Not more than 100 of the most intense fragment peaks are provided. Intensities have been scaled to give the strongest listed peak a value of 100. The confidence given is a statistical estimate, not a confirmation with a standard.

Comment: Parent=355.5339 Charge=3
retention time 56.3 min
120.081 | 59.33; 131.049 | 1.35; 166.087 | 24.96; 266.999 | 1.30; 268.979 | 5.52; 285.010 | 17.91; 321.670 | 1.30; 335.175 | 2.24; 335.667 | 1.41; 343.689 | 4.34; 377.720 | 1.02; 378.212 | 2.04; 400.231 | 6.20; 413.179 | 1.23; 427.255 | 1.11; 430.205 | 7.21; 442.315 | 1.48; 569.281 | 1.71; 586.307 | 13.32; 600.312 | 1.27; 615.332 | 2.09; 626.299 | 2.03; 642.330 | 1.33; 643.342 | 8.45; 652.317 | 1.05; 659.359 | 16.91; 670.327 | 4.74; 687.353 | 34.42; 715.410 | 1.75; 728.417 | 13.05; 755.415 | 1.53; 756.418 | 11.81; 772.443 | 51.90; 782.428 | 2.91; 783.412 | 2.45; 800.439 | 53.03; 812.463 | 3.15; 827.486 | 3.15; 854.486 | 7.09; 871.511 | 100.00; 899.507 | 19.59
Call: RGTDRTLVF
Estimated probability: 0.99
Modified residues: none | From protein: Tensin-2 (TNS2, Q63HR2) | Residues the ladder does not order: R1-D4
Peak assignments: 871.511: a8, 120.081: immonium F, 800.439: b7, 772.443: a7, 687.353: b6, 166.087: y1, 899.507: b8, 659.359: a6, 586.307: b5, 430.205: b4, 670.327: b6-NH3, 782.428: b7-H2O, 783.412: b7-NH3, 335.175: b6-H2O^2+, 569.281: b5-NH3, 335.667: b6-NH3^2+, 413.179: b4-NH3

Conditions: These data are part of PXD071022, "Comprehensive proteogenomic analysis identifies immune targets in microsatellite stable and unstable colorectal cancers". This sample is of Homo sapiens origin. Conditions of this sample: material: primary tumor tissue (colon); clinical group: gastrointestinal stromal tumor; extract: HLA class I peptides (W6/32 immunoprecipitation). The peptides went into the measurement without being digested by a protease. Acquisition instrument: Orbitrap Ascend.